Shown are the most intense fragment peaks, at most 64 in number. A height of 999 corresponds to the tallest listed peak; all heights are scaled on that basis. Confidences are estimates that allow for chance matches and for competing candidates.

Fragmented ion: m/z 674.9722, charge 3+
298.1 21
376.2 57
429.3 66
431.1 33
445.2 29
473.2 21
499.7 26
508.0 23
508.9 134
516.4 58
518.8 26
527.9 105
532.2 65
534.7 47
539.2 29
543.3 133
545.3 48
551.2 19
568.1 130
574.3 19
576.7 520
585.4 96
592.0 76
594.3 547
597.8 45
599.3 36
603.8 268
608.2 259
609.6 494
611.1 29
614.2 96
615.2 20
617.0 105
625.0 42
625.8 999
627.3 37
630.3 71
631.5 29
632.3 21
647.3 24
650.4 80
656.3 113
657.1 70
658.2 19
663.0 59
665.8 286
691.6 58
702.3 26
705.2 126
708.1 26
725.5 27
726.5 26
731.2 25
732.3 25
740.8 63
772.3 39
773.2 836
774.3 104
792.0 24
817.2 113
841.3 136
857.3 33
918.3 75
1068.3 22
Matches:
#1 (tmt)-VESVEPS(ph)ENEAS(ph)K(tmt) (prob. 99%)
PTMs: a TMT 6/10/11-plex tag on the N-terminus, phosphorylation on S7, phosphorylation on S12 and a TMT 6/10/11-plex tag on K13
Chemical formula: C73[13C]8H135N17[15N]2O36P2
Share of listed intensity explained: 47%
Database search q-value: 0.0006
Taxon: Homo sapiens
Measured neutral mass: 2021.895 Da
Order not shown by the fragments: V1-S3, V4-E5, P6-E8, N9-E10
Peak assignments: [(376.2, "y1"), (445.2, "y2-H3PO4"), (534.7, "b8-H3PO4^2"), (543.3, "y2"), (545.3, "b3"), (568.1, "y7-H2O^2"), (576.7, "y8-H3PO4^2 or y7^2"), (592.0, "b9-H3PO4^2"), (614.2, "y3"), (615.2, "y3 M+1"), (617.0, "y8-H2O^2"), (625.8, "y8^2"), (656.3, "b10-H3PO4^2"), (705.2, "b10^2"), (773.2, "b5"), (774.3, "b5 M+1"), (857.3, "y5")]

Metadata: The sample was obtained from Homo sapiens. Sample conditions: strain: HEK293T; material: cells; extract: phosphopeptide enrichment (Fe-NTA); fraction: 1. Enzymatic digestion was performed using trypsin. MS/MS on Orbitrap Fusion Lumos, fragmentation by CID. Fragment m/z values are accurate only to about 0.5.